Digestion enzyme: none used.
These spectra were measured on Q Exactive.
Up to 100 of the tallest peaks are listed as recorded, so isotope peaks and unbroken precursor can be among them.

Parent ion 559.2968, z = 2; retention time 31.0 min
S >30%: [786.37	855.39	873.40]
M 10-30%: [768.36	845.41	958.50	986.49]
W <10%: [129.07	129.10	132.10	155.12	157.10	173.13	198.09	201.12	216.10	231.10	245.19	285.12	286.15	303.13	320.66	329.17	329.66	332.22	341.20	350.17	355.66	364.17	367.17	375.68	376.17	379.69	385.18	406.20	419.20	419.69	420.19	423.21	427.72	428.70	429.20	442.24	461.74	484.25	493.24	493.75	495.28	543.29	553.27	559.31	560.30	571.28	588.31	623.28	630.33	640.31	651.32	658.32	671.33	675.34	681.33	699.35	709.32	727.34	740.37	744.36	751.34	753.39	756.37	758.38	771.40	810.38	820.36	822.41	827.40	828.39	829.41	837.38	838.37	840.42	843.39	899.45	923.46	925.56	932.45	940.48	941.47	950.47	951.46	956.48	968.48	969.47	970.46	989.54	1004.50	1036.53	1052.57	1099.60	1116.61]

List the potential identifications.
- SPRTESQSLL (prob. 85%)
- REGIDSQSLI (prob. 10%)
Different peptides fit this precursor.

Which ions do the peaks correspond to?
132.10: y_1
157.10: a_2
173.13: int SL-CO
198.09: int SQ-H2O
201.12: int SL
216.10: int SQ
231.10: int TE
245.19: y_2
285.12: int SQS-H2O
286.15: b_5++
303.13: int SQS
320.66: b_6-H2O++
329.66: b_6++
332.22: y_3
341.20: b_3
442.24: b_4
484.25: int PRTE
493.75: b_9++
543.29: a_5
553.27: b_5-H2O
571.28: b_5
640.31: b_6-H2O
658.32: b_6
699.35: int PRTESQ
758.38: a_7
768.36: b_7-H2O
786.37: b_7
845.41: a_8
855.39: b_8-H2O
873.40: b_8
958.50: a_9
968.48: b_9-H2O
969.47: b_9-NH3
986.49: b_9

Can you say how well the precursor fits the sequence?
Since the calculated m/z is 559.2960, the error works out to +1.4 ppm.

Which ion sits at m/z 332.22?
The peak at m/z 332.22 is assigned to y_3, which represents the last 3 residues (SLL), charge 1+.

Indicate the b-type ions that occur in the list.
b3, b4, b5, b6, b7, b8 and b9.